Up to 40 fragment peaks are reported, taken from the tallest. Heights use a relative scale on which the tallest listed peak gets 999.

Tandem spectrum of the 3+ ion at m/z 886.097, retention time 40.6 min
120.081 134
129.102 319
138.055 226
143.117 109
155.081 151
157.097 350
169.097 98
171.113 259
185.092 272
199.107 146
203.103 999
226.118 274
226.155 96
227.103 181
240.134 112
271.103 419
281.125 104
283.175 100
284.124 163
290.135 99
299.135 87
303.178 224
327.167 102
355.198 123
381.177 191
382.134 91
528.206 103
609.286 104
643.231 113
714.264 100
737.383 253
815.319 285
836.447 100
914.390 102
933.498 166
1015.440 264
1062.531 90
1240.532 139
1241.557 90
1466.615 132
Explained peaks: {"y2 +HD": 271.10, "y4 +EQ": 528.21, "y5 +D": 643.23, "y6 +A": 714.26, "y7 +T": 815.32, "y8 +V": 914.39, "y9 +T": 1015.44, "y11 +PQ": 1240.53, "y13 +PE": 1466.62, "b2 +VA": 171.11, "b4 +SP": 355.20, "b8": 737.38, "y3-NH3": 382.13, "b3-H2O": 240.13, "a2": 143.12, "internal PAD": 284.12, "internal PQT": 327.17, "internal PPAD": 381.18, "internal PPADVE": 609.29}
Proposed peptide: VASPPADVEKPVPEPQTVTADEQHD
How sure: 99%
Mods: none; Monoisotopic mass: 2655.2664 Da; Explained intensity: 42%; Precursor neutral mass: 2655.269 Da; Specificity: one end was not made by the enzyme

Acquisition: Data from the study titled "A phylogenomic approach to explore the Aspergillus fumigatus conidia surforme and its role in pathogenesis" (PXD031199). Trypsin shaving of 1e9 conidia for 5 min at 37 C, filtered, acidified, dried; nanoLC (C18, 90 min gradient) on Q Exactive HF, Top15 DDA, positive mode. Conditions of this sample: material: conidial surface peptides (trypsin shaving); medium: potato dextrose agar. Proteins were cut into peptides with trypsin. For these measurements the instrument was Q Exactive HF.